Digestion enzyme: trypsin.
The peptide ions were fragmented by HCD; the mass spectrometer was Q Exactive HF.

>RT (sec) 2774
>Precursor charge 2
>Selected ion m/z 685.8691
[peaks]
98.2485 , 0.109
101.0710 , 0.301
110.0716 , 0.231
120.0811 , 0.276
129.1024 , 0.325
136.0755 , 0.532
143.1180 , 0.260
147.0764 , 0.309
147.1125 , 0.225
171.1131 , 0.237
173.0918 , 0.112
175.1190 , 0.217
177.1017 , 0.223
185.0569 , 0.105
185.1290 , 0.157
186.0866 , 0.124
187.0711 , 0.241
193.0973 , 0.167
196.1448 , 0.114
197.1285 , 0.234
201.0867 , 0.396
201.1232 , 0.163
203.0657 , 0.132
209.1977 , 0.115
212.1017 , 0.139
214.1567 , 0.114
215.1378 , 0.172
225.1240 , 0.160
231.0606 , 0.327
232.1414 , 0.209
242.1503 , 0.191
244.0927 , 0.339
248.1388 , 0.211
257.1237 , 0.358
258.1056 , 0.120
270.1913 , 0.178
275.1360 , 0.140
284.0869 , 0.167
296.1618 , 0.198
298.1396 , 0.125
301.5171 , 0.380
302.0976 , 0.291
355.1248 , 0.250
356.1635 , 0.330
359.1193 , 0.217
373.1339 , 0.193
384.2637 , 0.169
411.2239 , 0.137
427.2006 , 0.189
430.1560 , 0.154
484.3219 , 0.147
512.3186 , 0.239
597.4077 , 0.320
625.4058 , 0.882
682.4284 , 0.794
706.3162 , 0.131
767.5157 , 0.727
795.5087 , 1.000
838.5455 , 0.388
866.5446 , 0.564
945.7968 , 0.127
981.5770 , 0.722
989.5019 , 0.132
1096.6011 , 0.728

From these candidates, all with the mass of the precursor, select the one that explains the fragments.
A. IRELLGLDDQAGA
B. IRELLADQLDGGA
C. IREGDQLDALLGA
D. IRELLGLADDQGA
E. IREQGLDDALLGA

Answer: D, IRELLGLADDQGA.

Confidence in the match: 0.99
Peak identities:
101.0710	immonium Q
147.0764	y2
242.1503	internal-GLA
257.1237	y3-H2O
258.1056	y3-NH3
270.1913	b2
275.1360	y3
302.0976	internal-ADD
359.1193	internal-DDQ
373.1339	y4-NH3
430.1560	internal-ADDQ
484.3219	a4
512.3186	b4
597.4077	a5
625.4058	b5
682.4284	b6
767.5157	a7
795.5087	b7
838.5455	a8
866.5446	b8
981.5770	b9
1096.6011	b10